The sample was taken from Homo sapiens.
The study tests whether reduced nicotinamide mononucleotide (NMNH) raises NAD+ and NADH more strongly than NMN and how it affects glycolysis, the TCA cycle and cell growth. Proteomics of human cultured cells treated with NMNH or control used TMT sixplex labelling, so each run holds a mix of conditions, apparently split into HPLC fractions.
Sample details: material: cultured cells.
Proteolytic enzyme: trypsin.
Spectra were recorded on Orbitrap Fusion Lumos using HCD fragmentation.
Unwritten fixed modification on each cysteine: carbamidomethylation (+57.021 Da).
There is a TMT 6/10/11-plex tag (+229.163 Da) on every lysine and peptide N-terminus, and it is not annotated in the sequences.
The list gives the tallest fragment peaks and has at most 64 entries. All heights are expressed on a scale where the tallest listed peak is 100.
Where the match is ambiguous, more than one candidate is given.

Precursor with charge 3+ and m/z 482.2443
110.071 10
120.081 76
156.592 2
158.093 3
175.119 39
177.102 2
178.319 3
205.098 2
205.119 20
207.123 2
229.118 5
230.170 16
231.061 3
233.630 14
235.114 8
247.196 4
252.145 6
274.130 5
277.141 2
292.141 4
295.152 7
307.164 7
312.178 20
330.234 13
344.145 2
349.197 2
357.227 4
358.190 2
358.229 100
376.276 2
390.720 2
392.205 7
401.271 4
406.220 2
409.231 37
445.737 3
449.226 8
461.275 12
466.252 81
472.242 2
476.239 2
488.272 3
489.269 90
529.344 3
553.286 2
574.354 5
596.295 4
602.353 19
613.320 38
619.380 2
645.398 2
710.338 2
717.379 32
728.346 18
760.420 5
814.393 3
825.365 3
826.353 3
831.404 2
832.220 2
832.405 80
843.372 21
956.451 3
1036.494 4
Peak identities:
- 175.12: y1
- 312.18: y2
- 156.59: y2++
- 409.23: y3
- 205.12: y3++
- 466.25: y4
- 233.63: y4++
- 613.32: y5
- 307.16: y5++
- 728.35: y6
- 843.37: y7
- 956.45: y8
- 358.23: b1
- 489.27: b2
- 602.35: b3
- 717.38: b4
- 832.41: b5
- 1036.49: b7
- 158.09: y1-NH3
- 295.15: y2-NH3
- 392.21: y3-NH3
- 449.23: y4-NH3
- 596.30: y5-NH3
- 710.34: y6-H2O
- 825.37: y7-H2O
- 826.35: y7-NH3
- 472.24: b2-NH3
- 814.39: b5-H2O
- 330.23: a1
- 461.28: a2
- 574.35: a3
- 476.24: precursor-H2O+++
- 177.10: int. FG-CO
- 205.10: int. FG
- 229.12: int. LD
- 231.06: int. DD
- 292.14: int. GPH
- 344.15: int. LDD
- 110.07: imm H
- 120.08: imm F
- 230.17: whole tag
Peptide: QMLDDFGPHR [firm]
Bonds covered: 9 of 9 | Organism: Homo sapiens | Order not shown by the fragments: none